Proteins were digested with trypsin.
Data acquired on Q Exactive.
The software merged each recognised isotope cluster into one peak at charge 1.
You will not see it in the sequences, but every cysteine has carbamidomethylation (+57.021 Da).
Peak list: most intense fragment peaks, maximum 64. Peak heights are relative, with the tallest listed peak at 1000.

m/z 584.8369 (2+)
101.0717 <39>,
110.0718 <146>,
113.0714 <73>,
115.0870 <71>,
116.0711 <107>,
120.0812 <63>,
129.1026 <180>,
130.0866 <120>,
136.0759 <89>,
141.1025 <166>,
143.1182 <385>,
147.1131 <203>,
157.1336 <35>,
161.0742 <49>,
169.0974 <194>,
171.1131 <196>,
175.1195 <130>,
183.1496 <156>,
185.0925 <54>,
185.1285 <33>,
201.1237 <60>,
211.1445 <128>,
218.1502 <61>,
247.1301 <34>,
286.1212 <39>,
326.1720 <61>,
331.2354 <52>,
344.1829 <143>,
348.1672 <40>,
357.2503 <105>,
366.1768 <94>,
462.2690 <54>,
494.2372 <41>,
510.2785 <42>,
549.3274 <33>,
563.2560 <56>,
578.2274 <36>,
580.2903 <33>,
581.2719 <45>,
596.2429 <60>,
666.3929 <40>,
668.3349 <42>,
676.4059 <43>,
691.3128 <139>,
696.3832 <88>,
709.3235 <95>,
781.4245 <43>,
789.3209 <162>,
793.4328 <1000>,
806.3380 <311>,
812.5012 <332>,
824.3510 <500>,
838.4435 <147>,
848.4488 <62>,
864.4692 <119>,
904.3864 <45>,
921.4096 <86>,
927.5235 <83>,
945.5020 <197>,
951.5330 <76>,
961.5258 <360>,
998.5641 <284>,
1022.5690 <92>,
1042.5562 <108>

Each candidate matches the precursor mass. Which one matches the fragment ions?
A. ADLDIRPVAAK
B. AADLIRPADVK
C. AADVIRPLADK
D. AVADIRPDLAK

Answer: D
The b and y ions that match come to 6 for A, 3 for B, 4 for C and 10 for D.

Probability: 99%
Peak assignments: 129.1026 is y1-18 | 130.0866 is y1-17 | 143.1182 is a2 | 147.1131 is y1 | 171.1131 is b2 | 201.1237 is y2-17 | 218.1502 is y2 | 326.1720 is int. PDL | 331.2354 is y3 | 812.5012 is y7 | 838.4435 is b8 | 927.5235 is y8 | 951.5330 is b9 | 998.5641 is y9 | 1022.5690 is b10